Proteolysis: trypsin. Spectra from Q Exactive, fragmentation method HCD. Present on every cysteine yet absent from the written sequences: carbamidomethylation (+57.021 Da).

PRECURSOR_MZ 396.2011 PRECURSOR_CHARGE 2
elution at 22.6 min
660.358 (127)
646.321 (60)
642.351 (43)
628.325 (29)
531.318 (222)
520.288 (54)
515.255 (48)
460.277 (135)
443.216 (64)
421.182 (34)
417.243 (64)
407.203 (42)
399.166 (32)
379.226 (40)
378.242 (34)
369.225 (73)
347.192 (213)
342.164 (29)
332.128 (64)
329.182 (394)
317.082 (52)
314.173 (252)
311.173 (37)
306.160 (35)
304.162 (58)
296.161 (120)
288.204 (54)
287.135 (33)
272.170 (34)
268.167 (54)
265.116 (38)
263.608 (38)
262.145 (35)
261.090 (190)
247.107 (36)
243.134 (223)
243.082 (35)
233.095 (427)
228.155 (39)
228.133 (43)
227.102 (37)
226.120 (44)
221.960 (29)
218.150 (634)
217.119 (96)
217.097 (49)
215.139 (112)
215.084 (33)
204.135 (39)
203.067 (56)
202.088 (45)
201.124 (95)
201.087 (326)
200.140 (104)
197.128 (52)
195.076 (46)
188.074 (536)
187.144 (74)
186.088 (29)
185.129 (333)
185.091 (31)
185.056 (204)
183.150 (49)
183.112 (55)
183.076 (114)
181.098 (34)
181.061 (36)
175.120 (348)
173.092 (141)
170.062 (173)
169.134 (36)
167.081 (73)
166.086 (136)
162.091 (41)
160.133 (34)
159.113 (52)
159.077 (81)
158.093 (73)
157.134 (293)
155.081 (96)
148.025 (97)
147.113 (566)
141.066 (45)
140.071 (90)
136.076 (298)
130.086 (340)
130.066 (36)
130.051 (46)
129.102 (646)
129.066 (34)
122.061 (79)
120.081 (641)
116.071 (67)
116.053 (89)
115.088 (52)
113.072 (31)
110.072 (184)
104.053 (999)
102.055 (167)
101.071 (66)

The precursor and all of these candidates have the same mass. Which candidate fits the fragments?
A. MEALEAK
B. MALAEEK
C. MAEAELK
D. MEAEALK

Option: A; peptide: MEALEAK. The b and y ion matches total 8 for A, 2 for B, 4 for C and 6 for D.

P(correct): 99%
Peak annotations: 102.055 (imm. E), 104.053 (imm. M), 129.102 (y1-18), 130.086 (y1-17), 147.113 (y1), 200.140 (y2-18), 201.124 (y2-17), 218.150 (y2), 233.095 (a2), 243.082 (b2-18), 261.090 (b2), 296.161 (int(EAL-18)), 314.173 (int(EAL)), 329.182 (y3-18), 332.128 (b3), 347.192 (y3), 443.216 (int(EALE)), 460.277 (y4), 531.318 (y5), 642.351 (y6-18), 660.358 (y6)